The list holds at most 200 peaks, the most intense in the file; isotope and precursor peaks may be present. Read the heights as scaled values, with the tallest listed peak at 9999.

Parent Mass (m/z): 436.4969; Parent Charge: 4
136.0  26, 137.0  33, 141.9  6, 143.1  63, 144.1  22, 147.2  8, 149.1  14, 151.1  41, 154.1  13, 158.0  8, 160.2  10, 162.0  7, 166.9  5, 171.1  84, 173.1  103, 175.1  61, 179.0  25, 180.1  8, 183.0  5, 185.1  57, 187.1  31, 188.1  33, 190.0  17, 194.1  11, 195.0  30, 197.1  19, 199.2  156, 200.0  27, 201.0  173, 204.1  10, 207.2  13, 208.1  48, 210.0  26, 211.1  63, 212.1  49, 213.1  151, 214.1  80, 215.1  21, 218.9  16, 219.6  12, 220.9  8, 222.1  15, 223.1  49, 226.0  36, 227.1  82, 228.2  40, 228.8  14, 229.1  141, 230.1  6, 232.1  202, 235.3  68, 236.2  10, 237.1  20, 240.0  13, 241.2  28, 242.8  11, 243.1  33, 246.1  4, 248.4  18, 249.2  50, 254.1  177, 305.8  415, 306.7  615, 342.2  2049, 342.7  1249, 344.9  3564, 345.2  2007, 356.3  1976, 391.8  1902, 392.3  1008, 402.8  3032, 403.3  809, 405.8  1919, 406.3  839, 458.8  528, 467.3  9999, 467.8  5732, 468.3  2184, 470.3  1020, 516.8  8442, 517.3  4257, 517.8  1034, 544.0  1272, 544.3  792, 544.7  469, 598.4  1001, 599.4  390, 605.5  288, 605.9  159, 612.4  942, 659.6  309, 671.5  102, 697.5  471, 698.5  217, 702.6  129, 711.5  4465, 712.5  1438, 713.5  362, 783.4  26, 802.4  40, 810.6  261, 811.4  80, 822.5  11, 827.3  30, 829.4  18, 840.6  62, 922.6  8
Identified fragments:
- 232.1: y(2)
- 402.8: y(7)++
- 467.3: y(8)++
- 516.8: y(9)++
- 344.9: y(9)+++
- 544.0: y(15)+++
- 612.4: b(6)
- 306.7: b(6)++
- 711.5: b(7)
- 356.3: b(7)++
- 810.6: b(8)
- 405.8: b(8)++
- 470.3: b(9)++
- 712.5: b(7) isotope
Peptide candidates:
1) LGRLGDVVEVRPGYGR, fairly confident, 90%
PTMs: none; Error: -0.1 ppm; Bond coverage: 6 of 15; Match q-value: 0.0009; Protein: Large ribosomal subunit protein bL9 (rplI, A0A1E7YY28); Location: 12-27; Observed mass: 1741.958 Da

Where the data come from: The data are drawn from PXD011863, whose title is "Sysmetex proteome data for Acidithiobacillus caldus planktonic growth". The sample material stems from Acidithiobacillus caldus. Conditions of this sample: material: planktonic cells. Proteins were subjected to digestion with trypsin. Recorded on LTQ Orbitrap Elite. MS2 resolution: low (0.5 m/z tolerance).